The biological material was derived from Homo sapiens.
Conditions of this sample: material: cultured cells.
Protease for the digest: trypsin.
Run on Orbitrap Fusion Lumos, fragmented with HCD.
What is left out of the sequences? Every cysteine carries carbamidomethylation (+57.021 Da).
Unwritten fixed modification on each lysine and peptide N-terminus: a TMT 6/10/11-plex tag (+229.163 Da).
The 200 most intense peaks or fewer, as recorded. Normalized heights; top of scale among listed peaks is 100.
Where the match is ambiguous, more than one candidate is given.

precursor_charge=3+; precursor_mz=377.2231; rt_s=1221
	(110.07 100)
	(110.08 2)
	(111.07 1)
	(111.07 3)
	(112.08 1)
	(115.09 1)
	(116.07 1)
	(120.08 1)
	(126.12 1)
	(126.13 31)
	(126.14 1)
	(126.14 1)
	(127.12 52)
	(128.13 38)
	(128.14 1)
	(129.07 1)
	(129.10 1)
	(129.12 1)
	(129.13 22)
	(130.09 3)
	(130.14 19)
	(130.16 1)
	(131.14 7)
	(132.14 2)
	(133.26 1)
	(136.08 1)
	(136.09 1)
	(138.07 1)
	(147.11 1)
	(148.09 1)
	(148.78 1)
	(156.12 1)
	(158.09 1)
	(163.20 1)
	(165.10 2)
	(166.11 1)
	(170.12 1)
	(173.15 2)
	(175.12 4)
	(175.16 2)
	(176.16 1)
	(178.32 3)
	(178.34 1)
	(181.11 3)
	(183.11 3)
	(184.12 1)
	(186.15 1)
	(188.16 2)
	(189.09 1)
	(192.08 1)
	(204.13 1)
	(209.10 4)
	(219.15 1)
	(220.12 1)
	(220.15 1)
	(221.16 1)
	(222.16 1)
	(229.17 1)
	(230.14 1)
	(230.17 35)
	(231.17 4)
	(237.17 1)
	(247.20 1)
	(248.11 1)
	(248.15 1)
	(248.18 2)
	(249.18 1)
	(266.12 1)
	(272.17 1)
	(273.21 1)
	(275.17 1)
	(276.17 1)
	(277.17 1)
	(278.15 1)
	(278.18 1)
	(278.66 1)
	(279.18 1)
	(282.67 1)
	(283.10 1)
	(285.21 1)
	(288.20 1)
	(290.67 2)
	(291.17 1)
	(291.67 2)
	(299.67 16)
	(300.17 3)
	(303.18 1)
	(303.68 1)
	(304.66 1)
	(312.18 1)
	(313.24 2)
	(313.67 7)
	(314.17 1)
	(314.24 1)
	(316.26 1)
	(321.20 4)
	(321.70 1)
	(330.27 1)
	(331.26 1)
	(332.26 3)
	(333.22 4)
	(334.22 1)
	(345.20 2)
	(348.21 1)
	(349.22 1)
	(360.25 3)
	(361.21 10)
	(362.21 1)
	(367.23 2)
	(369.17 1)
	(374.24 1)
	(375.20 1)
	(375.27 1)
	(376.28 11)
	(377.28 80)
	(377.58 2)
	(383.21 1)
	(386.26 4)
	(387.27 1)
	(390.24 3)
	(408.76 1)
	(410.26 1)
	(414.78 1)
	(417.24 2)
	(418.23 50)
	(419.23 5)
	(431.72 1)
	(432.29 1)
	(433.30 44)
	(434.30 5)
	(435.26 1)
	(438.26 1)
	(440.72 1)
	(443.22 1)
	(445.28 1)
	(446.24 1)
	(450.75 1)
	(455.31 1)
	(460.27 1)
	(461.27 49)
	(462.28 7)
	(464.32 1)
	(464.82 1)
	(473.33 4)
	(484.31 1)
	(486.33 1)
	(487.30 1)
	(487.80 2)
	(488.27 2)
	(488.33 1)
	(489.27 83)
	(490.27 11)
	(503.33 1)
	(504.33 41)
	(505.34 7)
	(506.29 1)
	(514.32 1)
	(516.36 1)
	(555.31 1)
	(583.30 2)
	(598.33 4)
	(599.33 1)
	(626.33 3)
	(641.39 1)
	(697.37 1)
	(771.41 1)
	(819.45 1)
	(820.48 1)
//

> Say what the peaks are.
110.07 imm H, 111.07 imm H 13C, 126.12 reporter, 126.13 reporter, 126.14 reporter, 127.12 reporter, 128.13 reporter, 129.07 int(GA), 129.13 reporter, 130.14 reporter, 131.14 reporter, 132.14 reporter 13C, 181.11 int(AH-CO), 209.10 int(AH), 230.17 whole tag, 231.17 whole tag 13C, 266.12 int(GAH), 304.66 b4-H2O++, 313.67 b4++, 314.17 b4++ 13C, 321.20 y4++, 321.70 y4++ 13C, 333.22 a1, 334.22 a1 13C, 348.21 y5-NH3++, 361.21 b1, 362.21 b1 13C, 390.24 a2, 418.23 b2, 419.23 b2 13C, 433.30 y2, 434.30 y2 13C, 461.27 a3, 462.28 a3 13C, 487.30 y3-NH3, 489.27 b3, 490.27 b3 13C, 504.33 y3, 505.34 y3 13C, 598.33 a4, 599.33 a4 13C, 626.33 b4, 697.37 b5

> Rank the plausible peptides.
MGAHAGK
Match confidence: 99%
Also possible: none in contention

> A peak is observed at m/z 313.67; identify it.
m/z 313.67 = b4++; the first 4 residues (MGAH), charge 2+.

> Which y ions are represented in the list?
y2, y3 and y4.

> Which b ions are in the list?
b1, b2, b3, b4 and b5.

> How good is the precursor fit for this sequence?
The calculated m/z is 377.2233, so the error is -0.4 ppm.